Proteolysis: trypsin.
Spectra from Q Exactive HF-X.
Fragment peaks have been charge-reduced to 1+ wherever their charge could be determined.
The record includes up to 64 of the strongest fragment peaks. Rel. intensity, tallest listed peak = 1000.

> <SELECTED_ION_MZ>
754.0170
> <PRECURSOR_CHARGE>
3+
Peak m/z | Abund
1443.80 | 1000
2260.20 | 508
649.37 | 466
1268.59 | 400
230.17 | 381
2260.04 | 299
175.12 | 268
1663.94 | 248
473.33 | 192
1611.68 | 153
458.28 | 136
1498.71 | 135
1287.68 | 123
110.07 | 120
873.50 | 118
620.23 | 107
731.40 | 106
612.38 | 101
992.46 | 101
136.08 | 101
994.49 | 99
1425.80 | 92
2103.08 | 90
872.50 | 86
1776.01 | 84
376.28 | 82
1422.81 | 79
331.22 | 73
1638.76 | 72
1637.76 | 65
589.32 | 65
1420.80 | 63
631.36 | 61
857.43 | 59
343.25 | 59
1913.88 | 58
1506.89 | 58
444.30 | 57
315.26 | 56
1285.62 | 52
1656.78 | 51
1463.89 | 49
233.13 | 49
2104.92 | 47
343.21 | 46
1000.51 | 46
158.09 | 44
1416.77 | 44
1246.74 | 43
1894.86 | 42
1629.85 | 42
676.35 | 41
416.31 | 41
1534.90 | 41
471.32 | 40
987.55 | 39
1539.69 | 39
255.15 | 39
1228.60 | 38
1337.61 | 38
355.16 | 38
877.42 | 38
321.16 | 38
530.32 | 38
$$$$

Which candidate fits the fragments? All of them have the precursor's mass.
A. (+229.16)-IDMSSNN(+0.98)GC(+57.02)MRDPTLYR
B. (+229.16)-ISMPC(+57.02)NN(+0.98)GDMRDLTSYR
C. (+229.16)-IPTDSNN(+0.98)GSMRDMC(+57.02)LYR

Option A: (+229.16)-IDMSSNN(+0.98)GC(+57.02)MRDPTLYR. Matched b and y ions: 10 for A, 2 for B and 2 for C.

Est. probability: 0.99
Identified fragments:
136.08: Y immonium
158.09: y1-NH3
175.12: y1
230.17: whole tag
315.26: a1
321.16: y2-NH3
343.25: b1
458.28: b2
589.32: b3
631.36: y5-H2O
649.37: y5
676.35: b4
877.42: b6
992.46: b7
1268.59: y10
1611.68: b12
2260.04: precursor